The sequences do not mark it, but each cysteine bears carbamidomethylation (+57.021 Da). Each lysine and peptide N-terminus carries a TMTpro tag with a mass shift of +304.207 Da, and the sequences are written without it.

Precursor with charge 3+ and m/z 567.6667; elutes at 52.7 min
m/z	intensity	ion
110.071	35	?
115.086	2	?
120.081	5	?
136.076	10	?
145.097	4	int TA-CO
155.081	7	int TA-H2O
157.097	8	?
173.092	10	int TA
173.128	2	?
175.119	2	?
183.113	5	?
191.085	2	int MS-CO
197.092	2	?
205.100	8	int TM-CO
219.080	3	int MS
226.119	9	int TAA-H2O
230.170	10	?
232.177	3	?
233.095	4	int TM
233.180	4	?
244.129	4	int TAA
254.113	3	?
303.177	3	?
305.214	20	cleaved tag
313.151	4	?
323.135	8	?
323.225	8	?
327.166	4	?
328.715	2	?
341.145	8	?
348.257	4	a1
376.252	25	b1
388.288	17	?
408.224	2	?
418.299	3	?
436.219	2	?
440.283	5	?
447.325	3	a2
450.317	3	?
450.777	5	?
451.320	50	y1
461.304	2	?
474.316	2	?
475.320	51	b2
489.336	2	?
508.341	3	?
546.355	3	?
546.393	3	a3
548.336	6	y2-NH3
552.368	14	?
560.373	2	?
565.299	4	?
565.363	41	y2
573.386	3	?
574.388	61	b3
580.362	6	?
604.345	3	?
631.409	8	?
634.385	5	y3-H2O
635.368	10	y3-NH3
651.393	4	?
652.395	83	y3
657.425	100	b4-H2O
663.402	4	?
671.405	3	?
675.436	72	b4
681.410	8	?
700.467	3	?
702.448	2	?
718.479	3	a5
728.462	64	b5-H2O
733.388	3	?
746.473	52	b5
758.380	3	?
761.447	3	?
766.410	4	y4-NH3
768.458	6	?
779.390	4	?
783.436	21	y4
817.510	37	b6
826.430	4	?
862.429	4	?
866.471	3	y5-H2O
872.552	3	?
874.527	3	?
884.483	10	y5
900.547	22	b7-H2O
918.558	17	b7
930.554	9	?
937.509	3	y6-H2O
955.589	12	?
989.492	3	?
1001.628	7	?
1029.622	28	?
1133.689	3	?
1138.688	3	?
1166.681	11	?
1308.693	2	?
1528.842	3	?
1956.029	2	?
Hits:
1) AVVTAATMSNK - near certain, 99%
Modified residues: only the fixed ones; Formula: C61[13C]14H131N15[15N]4O22S; Mass error: -0.3 ppm; Backbone bonds with an ion: 10 of 10; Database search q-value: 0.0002; Observed mass: 1699.978 Da; Stretches of unproven order: none

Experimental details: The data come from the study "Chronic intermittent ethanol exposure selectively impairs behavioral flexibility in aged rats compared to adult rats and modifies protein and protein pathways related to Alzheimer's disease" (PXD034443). Sample origin: Rattus norvegicus. Sample conditions: material: hippocampus; time: young adult (8 weeks old at start); tmt mix: ethanol gavage and water gavage rats; fraction: 14. Proteins were subjected to digestion with trypsin. The instrument used was Q Exactive HF.